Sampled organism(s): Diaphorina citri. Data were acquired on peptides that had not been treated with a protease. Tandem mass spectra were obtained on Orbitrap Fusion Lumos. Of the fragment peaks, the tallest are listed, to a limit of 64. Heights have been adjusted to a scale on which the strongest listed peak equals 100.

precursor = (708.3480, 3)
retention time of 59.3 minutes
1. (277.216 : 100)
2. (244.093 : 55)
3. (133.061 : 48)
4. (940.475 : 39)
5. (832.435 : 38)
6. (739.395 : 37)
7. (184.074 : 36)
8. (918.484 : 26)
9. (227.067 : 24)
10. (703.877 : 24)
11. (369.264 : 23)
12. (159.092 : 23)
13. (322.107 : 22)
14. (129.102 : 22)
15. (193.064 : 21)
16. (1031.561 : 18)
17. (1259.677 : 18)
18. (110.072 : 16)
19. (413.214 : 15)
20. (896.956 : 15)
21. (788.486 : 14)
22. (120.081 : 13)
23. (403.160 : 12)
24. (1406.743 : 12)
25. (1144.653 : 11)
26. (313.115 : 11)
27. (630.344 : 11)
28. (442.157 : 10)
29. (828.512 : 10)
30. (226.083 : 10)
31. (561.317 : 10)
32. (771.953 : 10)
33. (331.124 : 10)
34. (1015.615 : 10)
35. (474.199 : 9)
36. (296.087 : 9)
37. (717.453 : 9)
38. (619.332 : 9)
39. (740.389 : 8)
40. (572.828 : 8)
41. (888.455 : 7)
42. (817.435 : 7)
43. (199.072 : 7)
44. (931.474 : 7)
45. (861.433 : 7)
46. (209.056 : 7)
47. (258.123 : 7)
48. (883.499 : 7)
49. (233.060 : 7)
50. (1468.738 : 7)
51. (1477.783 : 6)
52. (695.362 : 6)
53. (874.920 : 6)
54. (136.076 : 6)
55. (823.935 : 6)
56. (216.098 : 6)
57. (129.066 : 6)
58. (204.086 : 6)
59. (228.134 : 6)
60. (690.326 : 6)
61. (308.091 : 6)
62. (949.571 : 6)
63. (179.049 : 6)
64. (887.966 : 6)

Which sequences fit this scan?
DQSEWAFDLITRFTHGSL
Match confidence: high, 99%
Alternatives: none

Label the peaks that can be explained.
110.07  H immonium
120.08  F immonium
159.09  W immonium
216.10  a2
226.08  b2-H2O
227.07  b2-NH3
244.09  b2
258.12  int(WA)
313.12  b3-H2O
331.12  b3
403.16  int(SEW)
413.21  y4
442.16  b4-H2O
474.20  int(SEWA)
572.83  y10++
630.34  y11++
695.36  y12-NH3++
703.88  y12++
739.40  y13++
817.44  y7
832.44  y14++
896.96  y15++
918.48  y8
931.47  y16-H2O++
940.48  y16++
1031.56  y9
1144.65  y10
1259.68  y11
1406.74  y12
1477.78  y13

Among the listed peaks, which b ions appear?
b2 and b3.

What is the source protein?
Carboxypeptidase (LOC103515678, A0A1S3DC23), residues 466 to 483.